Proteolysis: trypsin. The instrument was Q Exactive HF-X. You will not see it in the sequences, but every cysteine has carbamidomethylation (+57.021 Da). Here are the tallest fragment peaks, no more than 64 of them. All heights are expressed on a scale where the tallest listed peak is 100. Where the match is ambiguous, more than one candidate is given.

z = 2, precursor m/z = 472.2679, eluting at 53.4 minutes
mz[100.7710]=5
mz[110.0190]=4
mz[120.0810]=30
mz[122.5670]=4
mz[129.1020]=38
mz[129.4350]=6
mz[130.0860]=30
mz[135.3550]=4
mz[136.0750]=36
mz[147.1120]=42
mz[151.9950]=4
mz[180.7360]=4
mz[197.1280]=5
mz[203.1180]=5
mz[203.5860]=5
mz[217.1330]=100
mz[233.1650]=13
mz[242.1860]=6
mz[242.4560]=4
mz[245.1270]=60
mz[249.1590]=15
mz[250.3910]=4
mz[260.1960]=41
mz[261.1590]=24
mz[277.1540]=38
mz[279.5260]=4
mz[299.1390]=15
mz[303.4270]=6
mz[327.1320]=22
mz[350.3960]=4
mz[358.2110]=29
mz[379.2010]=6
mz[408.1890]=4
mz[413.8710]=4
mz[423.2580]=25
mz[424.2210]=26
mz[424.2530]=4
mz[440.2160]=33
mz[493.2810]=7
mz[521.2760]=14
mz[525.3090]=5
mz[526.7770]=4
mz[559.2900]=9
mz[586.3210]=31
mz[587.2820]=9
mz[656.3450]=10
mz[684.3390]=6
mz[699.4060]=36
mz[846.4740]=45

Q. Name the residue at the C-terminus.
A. It is lysine (K).

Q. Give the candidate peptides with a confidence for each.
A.
#1 PFIYYLK [near certain]

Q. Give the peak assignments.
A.
217.1330: a2
245.1270: b2
846.4740: y6
147.1120: y1
260.1960: y2
129.1020: y1-H2O
277.1540: IY internal
699.4060: y5
136.0750: immonium Y
440.2160: IYY internal
586.3210: y4
120.0810: immonium F
130.0860: y1-NH3
358.2110: b3
424.2210: FIY internal
423.2580: y3
261.1590: FI internal
327.1320: YY internal
299.1390: YY-CO internal
249.1590: IY-CO internal
521.2760: b4
233.1650: FI-CO internal
656.3450: a5
587.2820: FIYY internal
493.2810: a4
242.1860: y2-H2O
684.3390: b5

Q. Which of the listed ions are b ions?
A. b2, b3, b4 and b5.

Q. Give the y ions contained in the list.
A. y1, y2, y3, y4, y5 and y6.